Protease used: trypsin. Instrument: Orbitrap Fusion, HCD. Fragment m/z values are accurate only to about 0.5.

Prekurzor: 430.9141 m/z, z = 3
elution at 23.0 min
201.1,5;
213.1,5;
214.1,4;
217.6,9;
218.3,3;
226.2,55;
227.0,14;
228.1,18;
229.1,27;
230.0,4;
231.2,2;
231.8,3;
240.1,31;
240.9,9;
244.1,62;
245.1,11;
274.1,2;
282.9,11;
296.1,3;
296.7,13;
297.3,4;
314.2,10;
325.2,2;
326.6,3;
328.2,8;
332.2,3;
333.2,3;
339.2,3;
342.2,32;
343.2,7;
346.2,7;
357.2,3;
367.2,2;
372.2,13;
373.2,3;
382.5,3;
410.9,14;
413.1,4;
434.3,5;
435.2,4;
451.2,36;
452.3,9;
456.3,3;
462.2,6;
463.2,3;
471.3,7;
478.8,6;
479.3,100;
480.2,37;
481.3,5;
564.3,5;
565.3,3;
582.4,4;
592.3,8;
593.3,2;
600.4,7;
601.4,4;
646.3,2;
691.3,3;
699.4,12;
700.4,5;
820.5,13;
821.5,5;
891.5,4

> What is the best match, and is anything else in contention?
  RGQHIVEVKPQ	0.99

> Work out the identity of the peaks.
mz,ion
479.3,b4+
244.1,y2+
226.2,y2-H2O+
480.2,b4+ iso1
451.2,b8-H2O++ or a4+
342.2,b3+
240.1,b4++
410.9,b7++
296.7,b5++
372.2,y3+
820.5,b7+
699.4,y6+
314.2,a3+
592.3,b5+
600.4,y5+
471.3,y4+
346.2,b6++
462.2,b4-NH3+
821.5,b7+ iso1
700.4,y6+ iso1
582.4,y5-H2O+
373.2,y3+ iso1
463.2,b4-NH3+ iso1
691.3,b6+
325.2,b3-NH3+
593.3,b5+ iso1

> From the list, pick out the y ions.
y2, y3, y4, y5 and y6.

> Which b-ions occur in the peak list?
b3, b4, b5, b6 and b7.